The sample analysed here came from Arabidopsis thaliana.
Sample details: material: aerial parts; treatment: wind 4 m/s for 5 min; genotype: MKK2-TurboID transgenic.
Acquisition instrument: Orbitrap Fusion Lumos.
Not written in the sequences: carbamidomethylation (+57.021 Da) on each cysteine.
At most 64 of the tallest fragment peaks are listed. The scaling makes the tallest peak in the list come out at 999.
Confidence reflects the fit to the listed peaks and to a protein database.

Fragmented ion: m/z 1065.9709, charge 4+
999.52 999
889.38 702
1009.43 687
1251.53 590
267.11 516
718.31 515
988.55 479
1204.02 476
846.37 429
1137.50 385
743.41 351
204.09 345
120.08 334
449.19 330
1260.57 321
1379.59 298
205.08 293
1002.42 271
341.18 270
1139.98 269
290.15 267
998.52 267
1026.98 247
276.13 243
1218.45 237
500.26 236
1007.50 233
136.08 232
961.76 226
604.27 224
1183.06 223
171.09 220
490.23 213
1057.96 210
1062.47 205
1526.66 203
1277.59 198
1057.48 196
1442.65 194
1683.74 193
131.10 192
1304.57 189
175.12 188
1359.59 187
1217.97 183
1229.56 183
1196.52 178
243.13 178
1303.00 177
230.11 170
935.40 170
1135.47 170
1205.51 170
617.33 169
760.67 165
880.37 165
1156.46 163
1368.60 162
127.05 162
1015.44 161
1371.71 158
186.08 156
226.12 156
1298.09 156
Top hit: unidentified
Precursor neutral mass: 4259.854 Da